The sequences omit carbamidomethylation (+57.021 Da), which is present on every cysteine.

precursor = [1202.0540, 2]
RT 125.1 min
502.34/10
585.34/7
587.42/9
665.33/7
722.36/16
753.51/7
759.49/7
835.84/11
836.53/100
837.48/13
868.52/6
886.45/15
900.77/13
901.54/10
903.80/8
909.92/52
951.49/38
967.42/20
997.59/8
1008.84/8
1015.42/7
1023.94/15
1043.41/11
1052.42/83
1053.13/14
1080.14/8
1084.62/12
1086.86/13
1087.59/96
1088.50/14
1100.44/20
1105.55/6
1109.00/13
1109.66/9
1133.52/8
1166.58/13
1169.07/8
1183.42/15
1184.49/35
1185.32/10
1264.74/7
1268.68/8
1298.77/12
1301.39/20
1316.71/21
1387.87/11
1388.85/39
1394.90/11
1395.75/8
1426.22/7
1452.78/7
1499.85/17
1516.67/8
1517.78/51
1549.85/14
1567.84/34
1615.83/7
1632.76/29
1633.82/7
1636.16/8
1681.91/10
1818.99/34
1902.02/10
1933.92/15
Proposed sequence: WLGLDWDESVDK(+8)DNGYGPYR(+10) 0.99
Modifications: a heavy SILAC label on K12 and a heavy SILAC label on R20
Molecular formula: C96[13C]12H149N21[15N]6O35
Share of listed intensity explained: 72%
Bonds covered: 14 of 19
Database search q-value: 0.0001
Protein match: Glutamate--tRNA ligase (gltX, A6QEI0)
Position in protein: 65-84
Organism: Staphylococcus aureus
Measured neutral mass: 2402.093 Da
Fragment annotation:
502.34 → y4
585.34 → b5
665.33 → y5
722.36 → y6
753.51 → b6-H2O
759.49 → y13^2
836.53 → y7
837.48 → y7 M+1
868.52 → b7-H2O
886.45 → b7
909.92 → y15^2
951.49 → y8
967.42 → y16^2
997.59 → b8-H2O
1015.42 → b8
1023.94 → y17^2
1052.42 → y18^2
1084.62 → b9-H2O
1087.59 → y9
1088.50 → y9 M+1
1109.00 → y19^2
1316.71 → b11
1388.85 → y12
1452.78 → b12
1499.85 → y13-H2O
1517.78 → y13
1549.85 → b13-H2O
1567.84 → b13
1615.83 → y14-NH3
1632.76 → y14
1633.82 → y14 M+1
1681.91 → b14
1818.99 → y15
1902.02 → b16
1933.92 → y16

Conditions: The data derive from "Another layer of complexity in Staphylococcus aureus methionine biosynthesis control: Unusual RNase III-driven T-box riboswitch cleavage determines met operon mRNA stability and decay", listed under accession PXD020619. The biological source of the sample is Staphylococcus aureus subsp. aureus str. Newman. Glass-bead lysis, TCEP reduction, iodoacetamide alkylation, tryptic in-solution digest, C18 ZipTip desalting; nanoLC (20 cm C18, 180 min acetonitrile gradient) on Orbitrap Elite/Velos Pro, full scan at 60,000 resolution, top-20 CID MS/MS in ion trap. Cleavage enzyme: trypsin. These are CID spectra. Fragment tolerance: 0.5 m/z.